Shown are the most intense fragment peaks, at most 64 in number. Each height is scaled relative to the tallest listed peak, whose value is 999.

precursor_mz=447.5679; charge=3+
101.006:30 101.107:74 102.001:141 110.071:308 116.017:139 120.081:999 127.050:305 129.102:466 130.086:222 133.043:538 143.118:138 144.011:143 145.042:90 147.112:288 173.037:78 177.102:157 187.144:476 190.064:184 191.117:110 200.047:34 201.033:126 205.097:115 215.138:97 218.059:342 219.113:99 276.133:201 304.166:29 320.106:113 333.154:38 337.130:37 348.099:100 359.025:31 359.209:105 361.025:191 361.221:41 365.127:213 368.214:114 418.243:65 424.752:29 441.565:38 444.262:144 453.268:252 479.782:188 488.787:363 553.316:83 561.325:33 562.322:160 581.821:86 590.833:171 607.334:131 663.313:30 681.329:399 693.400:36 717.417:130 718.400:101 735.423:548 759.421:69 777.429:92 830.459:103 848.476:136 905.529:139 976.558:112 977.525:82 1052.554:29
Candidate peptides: {"C[Carbamidomethyl]GFAGLPRPTHK": 0.99}
Modifications: carbamidomethylation on C1 | Molecular formula: C59H93N19O15S | Calculated mass: 1339.6819 Da | Error: -0.0 ppm | Intensity explained: 67% | Source protein: Actin-like protein 7A (ACTL7A, Q9Y615) | Measured neutral mass: 1339.682 Da | Order not shown by the fragments: G5-L6, P7-H11
Fragment matches:
101.107  immonium K
110.071  immonium H
120.081  immonium F
129.102  y1-18
130.086  y1-17
133.043  a1
147.112  y1
177.102  internal GF-28
190.064  a2
191.117  internal FA-28
200.047  b2-18
205.097  internal GF
218.059  b2
219.113  internal FA
276.133  internal GFA
333.154  internal GFAG
337.130  a3
359.209  y6-18(2+)
365.127  b3
368.214  y6(2+)
441.565  precursor-18(3+)
444.262  y8-18(2+)
453.268  y8(2+)
479.782  y9-18(2+)
488.787  y9(2+)
553.316  y10-18(2+)
562.322  y10(2+)
581.821  y11-18(2+)
590.833  y11(2+)
717.417  y6-18
718.400  y6-17
735.423  y6
905.529  y8
976.558  y9

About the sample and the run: The sample material stems from Homo sapiens. Conditions of this sample: material: ejaculated spermatozoa. The peptides result from digestion with trypsin. Ions fragmented via HCD.